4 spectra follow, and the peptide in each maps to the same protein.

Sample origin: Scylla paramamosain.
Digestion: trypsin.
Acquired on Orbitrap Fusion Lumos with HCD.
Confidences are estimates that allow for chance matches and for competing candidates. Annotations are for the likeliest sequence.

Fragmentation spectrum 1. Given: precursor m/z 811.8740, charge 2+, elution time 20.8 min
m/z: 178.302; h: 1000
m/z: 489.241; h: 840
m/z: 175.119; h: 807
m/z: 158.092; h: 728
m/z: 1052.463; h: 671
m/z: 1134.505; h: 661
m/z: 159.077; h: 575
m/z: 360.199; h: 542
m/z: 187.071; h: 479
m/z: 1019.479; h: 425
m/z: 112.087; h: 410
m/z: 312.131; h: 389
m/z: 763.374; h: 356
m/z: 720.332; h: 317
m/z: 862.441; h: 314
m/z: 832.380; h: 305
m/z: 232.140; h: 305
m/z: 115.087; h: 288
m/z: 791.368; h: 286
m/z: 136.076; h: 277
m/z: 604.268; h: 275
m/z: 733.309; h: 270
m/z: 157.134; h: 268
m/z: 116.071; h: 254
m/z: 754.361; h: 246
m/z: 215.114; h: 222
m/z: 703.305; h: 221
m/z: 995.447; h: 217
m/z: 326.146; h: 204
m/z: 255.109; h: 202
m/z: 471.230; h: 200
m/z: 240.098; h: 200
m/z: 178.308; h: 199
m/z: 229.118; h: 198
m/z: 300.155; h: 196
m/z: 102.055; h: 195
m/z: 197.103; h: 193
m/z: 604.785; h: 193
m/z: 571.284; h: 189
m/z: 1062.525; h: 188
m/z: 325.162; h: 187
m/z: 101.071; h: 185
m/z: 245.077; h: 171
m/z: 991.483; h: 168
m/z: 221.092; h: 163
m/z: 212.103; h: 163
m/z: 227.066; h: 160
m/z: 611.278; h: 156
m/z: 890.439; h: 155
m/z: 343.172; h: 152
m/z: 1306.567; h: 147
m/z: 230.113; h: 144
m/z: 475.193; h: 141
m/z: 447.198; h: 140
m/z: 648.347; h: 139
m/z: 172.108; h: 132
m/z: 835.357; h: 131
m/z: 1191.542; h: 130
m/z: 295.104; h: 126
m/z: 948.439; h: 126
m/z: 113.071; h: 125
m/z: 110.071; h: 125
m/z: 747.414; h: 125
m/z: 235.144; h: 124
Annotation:
* 101.071 = immonium Q
* 102.055 = immonium E
* 112.087 = immonium R-NH3
* 136.076 = immonium Y
* 158.092 = y1-NH3+
* 159.077 = a2+
* 175.119 = y1+
* 187.071 = b2+
* 215.114 = y2-NH3+
* 221.092 = internal GY
* 227.066 = internal ED-H2O
* 229.118 = internal ID
* 232.140 = y2+
* 245.077 = internal ED
* 300.155 = b3+
* 343.172 = y3-NH3+
* 360.199 = y3+
* 471.230 = y4-H2O+
* 489.241 = y4+
* 571.284 = b5+
* 604.268 = y5+
* 604.785 = y10++
* 611.278 = b6-NH3+
* 733.309 = y6+
* 754.361 = y13++
* 763.374 = a7+
* 791.368 = b7+
* 832.380 = y7+
* 862.441 = a8+
* 890.439 = b8+
* 991.483 = a9+
* 995.447 = y8+
* 1019.479 = b9+
* 1052.463 = y9+
* 1134.505 = b10+
* 1191.542 = y10-NH3+
* 1306.567 = y11-NH3+
Peptide call: DAIDRGYVEDEQGR (prob. 0.99)

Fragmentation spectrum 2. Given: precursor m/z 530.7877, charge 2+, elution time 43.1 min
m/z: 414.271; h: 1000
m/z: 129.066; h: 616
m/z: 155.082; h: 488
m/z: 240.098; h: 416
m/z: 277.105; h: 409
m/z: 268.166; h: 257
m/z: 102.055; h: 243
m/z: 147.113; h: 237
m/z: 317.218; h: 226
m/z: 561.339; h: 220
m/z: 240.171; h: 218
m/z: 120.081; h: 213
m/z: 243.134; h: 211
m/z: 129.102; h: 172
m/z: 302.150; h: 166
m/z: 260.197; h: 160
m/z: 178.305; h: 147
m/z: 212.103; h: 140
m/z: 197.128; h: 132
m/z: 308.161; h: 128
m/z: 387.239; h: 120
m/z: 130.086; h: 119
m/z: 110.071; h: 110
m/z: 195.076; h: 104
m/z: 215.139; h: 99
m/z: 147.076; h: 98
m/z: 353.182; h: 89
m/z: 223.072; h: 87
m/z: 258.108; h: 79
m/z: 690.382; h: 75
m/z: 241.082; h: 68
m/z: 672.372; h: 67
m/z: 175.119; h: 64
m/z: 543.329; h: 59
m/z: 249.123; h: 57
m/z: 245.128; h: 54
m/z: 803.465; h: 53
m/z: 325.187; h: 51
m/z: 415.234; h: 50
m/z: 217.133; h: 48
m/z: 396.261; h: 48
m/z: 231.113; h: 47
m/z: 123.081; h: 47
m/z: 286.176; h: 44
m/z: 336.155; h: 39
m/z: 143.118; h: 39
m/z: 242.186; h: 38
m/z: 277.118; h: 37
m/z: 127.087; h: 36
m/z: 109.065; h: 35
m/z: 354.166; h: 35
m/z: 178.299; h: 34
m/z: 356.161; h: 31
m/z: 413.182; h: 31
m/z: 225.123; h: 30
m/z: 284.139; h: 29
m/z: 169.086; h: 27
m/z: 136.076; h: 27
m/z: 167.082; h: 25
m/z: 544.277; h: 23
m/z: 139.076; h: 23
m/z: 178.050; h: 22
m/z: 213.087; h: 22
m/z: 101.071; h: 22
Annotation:
* 101.071 = immonium Q
* 102.055 = a1+
* 120.081 = immonium F
* 127.087 = internal PG-CO
* 129.102 = y1-H2O+
* 130.086 = y1-NH3+
* 147.113 = y1+
* 155.082 = internal PG
* 215.139 = internal LE-CO
* 217.133 = internal FP-CO
* 225.123 = internal LE-H2O
* 240.098 = b2-H2O+
* 241.082 = b2-NH3+
* 242.186 = y2-H2O+
* 243.134 = internal LE
* 245.128 = internal FP
* 249.123 = internal EF-CO
* 258.108 = b2+
* 260.197 = y2+
* 268.166 = internal PGI
* 277.118 = internal EF
* 302.150 = internal FPG
* 317.218 = y3+
* 353.182 = b3-H2O+
* 354.166 = b3-NH3+
* 396.261 = y4-H2O+
* 414.271 = y4+
* 415.234 = internal FPGI
* 561.339 = y5+
* 672.372 = y6-H2O+
* 690.382 = y6+
* 803.465 = y7+
Peptide call: EQLEFPGIK (prob. 0.99)

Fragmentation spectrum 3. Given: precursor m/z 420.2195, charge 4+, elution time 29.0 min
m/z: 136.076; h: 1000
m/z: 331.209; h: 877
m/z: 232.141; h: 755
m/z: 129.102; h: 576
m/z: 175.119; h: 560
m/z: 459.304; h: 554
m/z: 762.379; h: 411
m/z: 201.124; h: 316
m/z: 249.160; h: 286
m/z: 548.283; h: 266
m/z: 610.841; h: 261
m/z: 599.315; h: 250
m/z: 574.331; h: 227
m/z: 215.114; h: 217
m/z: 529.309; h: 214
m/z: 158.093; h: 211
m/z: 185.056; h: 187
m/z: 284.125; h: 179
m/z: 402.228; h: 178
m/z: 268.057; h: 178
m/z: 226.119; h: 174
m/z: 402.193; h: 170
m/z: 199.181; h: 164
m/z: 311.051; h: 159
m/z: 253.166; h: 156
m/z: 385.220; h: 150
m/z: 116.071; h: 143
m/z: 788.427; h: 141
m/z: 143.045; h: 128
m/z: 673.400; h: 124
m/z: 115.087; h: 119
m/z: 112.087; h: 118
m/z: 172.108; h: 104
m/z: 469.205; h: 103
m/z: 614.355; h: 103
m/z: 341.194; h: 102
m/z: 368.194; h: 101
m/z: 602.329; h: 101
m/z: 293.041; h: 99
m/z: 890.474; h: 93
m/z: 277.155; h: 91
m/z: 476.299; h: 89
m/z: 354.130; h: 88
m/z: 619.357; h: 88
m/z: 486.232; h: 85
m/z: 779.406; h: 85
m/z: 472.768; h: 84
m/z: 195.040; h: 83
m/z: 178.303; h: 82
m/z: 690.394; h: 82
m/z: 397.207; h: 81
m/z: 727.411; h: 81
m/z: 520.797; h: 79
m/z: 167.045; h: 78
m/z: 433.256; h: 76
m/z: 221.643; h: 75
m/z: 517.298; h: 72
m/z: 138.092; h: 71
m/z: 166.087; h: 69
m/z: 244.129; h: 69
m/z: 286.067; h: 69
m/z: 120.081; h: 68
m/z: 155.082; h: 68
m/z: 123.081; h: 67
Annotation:
* 112.087 = immonium R-NH3
* 136.076 = immonium Y
* 158.093 = y1-NH3+
* 175.119 = y1+
* 215.114 = y2-NH3+
* 221.643 = y4-NH3++
* 232.141 = y2+
* 244.129 = internal DK
* 249.160 = internal IY-CO
* 277.155 = internal IY
* 331.209 = y3+
* 385.220 = internal LRD
* 433.256 = internal YLR
* 459.304 = y4+
* 472.768 = y8++
* 486.232 = internal RDVD
* 520.797 = y9-NH3++
* 529.309 = y9++
* 548.283 = internal YLRD
* 574.331 = y5+
* 602.329 = y10-NH3++
* 610.841 = y10++
* 673.400 = y6+
* 788.427 = y7+
Peptide call: NDDIYLRDVDKVGR (prob. 0.99)

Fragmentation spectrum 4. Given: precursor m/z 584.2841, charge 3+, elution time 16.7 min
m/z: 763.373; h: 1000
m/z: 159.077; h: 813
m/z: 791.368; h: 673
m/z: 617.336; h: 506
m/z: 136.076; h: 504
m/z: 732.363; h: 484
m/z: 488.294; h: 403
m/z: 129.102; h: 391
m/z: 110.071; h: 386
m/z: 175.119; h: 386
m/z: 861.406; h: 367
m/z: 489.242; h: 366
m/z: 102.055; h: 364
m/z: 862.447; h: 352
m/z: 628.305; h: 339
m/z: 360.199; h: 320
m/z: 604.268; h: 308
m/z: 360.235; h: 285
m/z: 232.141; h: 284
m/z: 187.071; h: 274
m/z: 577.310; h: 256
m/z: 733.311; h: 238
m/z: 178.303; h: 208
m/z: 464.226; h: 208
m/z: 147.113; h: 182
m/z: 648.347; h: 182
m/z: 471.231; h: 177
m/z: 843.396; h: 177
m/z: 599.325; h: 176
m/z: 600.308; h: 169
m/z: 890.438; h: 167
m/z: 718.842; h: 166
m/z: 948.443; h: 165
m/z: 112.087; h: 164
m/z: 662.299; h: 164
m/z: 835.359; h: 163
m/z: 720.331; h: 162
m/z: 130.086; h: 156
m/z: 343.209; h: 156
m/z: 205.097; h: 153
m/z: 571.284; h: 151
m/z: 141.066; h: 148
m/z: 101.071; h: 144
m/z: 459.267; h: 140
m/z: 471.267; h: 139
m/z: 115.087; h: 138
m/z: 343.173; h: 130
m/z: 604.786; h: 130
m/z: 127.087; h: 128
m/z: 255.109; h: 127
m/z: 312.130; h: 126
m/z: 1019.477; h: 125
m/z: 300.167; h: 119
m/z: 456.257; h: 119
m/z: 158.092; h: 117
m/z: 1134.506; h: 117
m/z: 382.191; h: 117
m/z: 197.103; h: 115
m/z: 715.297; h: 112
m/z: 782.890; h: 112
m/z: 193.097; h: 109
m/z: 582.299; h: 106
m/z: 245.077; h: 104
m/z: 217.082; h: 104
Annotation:
* 101.071 = immonium Q
* 102.055 = immonium E
* 112.087 = immonium R-NH3
* 129.102 = y1-H2O+
* 130.086 = y1-NH3+
* 136.076 = immonium Y
* 147.113 = y1+
* 159.077 = a2+
* 187.071 = b2+
* 217.082 = internal ED-CO
* 245.077 = internal ED
* 300.167 = y5-H2O++
* 343.209 = y3-NH3+
* 360.235 = y3+
* 456.257 = internal AIDR
* 471.231 = internal EQGR
* 471.267 = y4-NH3+
* 488.294 = y4+
* 571.284 = b5+
* 599.325 = y5-H2O+
* 600.308 = y5-NH3+
* 617.336 = y5+
* 628.305 = b6+
* 732.363 = y6+
* 763.373 = a7+
* 782.890 = y13++
* 791.368 = b7+
* 843.396 = y7-H2O+
* 861.406 = y7+
* 862.447 = a8+
* 890.438 = b8+
* 1019.477 = b9+
* 1134.506 = b10+
Peptide call: DAIDRGYVEDEQGRK (prob. 0.98)

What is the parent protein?
Cryptocyanin (O3P69_003807, A0AAW0UFM7).

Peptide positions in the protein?
NDDIYLRDVDKVGR (313-326), DAIDRGYVEDEQGR (339-352), DAIDRGYVEDEQGRK (339-353), EQLEFPGIK (445-453).

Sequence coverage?
They cover 38 of 694 residues (5%).